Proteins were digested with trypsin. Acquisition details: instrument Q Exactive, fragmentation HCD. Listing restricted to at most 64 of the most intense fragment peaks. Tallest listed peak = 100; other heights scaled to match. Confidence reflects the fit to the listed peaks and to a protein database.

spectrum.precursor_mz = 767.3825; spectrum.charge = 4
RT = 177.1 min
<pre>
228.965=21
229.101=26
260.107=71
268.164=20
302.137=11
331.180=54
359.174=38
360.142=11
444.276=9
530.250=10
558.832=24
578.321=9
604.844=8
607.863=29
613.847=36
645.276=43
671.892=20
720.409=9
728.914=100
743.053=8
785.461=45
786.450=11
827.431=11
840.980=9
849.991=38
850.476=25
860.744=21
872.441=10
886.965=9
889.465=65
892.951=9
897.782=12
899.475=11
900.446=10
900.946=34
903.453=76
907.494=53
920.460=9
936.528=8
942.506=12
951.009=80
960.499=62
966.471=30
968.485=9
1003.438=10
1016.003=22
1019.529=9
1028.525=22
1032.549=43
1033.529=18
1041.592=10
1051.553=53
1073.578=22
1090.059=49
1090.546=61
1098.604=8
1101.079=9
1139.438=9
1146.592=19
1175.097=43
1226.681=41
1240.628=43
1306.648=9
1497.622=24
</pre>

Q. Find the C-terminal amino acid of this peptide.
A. It is lysine (K).

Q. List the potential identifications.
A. AMGVPMMGLDYSDEINQVVEVRETVRK (99%)

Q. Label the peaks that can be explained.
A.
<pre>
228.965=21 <?>
229.101=26 <internal-PM>
260.107=71 <b3>
268.164=20 <?>
302.137=11 <?>
331.180=54 <a4>
359.174=38 <b4>
360.142=11 <internal-PMM>
444.276=9 <y7 2+>
530.250=10 <internal-PMMGL>
558.832=24 <?>
578.321=9 <?>
604.844=8 <?>
607.863=29 <y10 2+>
613.847=36 <?>
645.276=43 <internal-PMMGLD>
671.892=20 <y11 2+>
720.409=9 <y12-NH3 2+>
728.914=100 <y12 2+>
743.053=8 <?>
785.461=45 <y13 2+>
786.450=11 <?>
827.431=11 <y21 3+>
840.980=9 <y14-H2O 2+>
849.991=38 <y14 2+>
850.476=25 <?>
860.744=21 <?>
872.441=10 <?>
886.965=9 <?>
889.465=65 <?>
892.951=9 <?>
897.782=12 <?>
899.475=11 <?>
900.446=10 <?>
900.946=34 <?>
903.453=76 <y23 3+>
907.494=53 <y15 2+>
920.460=9 <?>
936.528=8 <?>
942.506=12 <y16-NH3 2+>
951.009=80 <y16 2+>
960.499=62 <?>
966.471=30 <?>
968.485=9 <?>
1003.438=10 <b10>
1016.003=22 <?>
1019.529=9 <?>
1028.525=22 <?>
1032.549=43 <y17 2+>
1033.529=18 <?>
1041.592=10 <?>
1051.553=53 <?>
1073.578=22 <?>
1090.059=49 <y18 2+>
1090.546=61 <?>
1098.604=8 <?>
1101.079=9 <?>
1139.438=9 <?>
1146.592=19 <y19 2+>
1175.097=43 <y20 2+>
1226.681=41 <?>
1240.628=43 <y21 2+>
1306.648=9 <?>
1497.622=24 <b14>
</pre>

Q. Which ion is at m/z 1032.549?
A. The peak at m/z 1032.549 belongs to y17 2+, i.e. the last 17 residues (YSDEINQVVEVRETVRK), charge 2+.

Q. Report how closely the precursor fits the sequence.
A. The calculated m/z equals 767.3819; accordingly, the error equals +0.8 ppm.

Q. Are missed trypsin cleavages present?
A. 2 found, after R22 and R26.